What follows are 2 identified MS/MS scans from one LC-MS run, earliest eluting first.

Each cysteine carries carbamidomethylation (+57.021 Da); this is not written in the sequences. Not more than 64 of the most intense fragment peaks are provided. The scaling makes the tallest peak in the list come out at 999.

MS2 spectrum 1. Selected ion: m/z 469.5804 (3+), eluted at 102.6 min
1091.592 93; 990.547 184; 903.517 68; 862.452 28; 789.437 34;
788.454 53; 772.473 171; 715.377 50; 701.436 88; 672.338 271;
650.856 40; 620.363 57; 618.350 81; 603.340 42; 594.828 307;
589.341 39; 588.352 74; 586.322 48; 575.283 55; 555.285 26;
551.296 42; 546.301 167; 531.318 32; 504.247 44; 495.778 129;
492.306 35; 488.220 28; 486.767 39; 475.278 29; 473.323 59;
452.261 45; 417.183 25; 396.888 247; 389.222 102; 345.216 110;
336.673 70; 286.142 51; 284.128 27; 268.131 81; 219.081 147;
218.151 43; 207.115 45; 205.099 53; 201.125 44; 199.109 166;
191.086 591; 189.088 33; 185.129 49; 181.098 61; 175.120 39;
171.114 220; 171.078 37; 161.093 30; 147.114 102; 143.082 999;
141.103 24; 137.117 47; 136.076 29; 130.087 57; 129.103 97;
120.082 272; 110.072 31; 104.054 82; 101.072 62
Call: SMPTSMALDRVAK
Confidence in the match: very strong
Molecular formula: C58H103N17O19S2; Species: Homo sapiens
Peak assignments: 104.054 -> imm M, 129.103 -> y1-H2O, 130.087 -> y1-NH3, 147.114 -> y1, 191.086 -> a2, 201.125 -> y2-NH3, 218.151 -> y2, 219.081 -> b2, 268.131 -> PTS-H2O internal, 286.142 -> PTS internal, 396.888 -> y11+++, 417.183 -> b4, 452.261 -> y8++, 473.323 -> y4, 486.767 -> y9-H2O++, 488.220 -> PTSMA internal, 495.778 -> y9++, 546.301 -> y10++, 588.352 -> y5, 594.828 -> y11++, 701.436 -> y6, 772.473 -> y7, 903.517 -> y8, 990.547 -> y9, 1091.592 -> y10

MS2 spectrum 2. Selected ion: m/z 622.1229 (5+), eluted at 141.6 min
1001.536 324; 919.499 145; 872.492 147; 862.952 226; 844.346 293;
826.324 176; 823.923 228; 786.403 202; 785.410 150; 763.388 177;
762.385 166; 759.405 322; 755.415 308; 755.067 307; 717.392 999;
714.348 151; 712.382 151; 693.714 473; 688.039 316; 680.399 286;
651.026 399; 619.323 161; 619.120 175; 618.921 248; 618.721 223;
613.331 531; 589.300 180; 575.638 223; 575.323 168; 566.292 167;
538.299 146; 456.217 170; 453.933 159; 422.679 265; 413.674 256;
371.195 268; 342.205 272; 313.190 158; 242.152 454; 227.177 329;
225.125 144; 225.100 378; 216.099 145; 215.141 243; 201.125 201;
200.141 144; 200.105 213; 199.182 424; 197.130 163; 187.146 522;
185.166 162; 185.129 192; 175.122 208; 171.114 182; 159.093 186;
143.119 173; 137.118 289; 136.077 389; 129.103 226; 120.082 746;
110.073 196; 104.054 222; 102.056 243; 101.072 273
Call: SHDTTSNTLAQLLAKAERVSSHANAAQER
Confidence in the match: strong
Molecular formula: C127H212N44O47; Species: Homo sapiens
Peak assignments: 101.072 -> imm Q, 102.056 -> imm E, 110.073 -> imm H, 175.122 -> y1, 225.100 -> b2, 313.190 -> LAQ internal, 413.674 -> b8-H2O++, 422.679 -> b8++, 575.638 -> y16+++, 613.331 -> y17+++, 618.721 -> parent-NH3^5, 618.921 -> parent-NH3^5 isotope, 619.120 -> parent-NH3^5 2nd isotope, 619.323 -> parent-NH3^5 3rd isotope, 651.026 -> y18+++, 693.714 -> y19+++, 717.392 -> y20+++, 763.388 -> y14++, 844.346 -> b8, 862.952 -> y16++, 919.499 -> y17++

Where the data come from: The sample material stems from Homo sapiens. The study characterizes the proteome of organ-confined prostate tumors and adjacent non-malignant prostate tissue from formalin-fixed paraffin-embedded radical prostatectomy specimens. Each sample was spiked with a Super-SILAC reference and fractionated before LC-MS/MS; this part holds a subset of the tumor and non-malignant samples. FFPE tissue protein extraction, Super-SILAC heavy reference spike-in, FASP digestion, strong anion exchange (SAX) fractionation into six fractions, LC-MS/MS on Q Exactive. Experimental condition: material: prostate tissue (FFPE radical prostatectomy); extract: whole cell protein extract, SAX fractionated; method: Super-SILAC spike-in reference, Q Exactive. Digested with trypsin. Fragmentation type: HCD.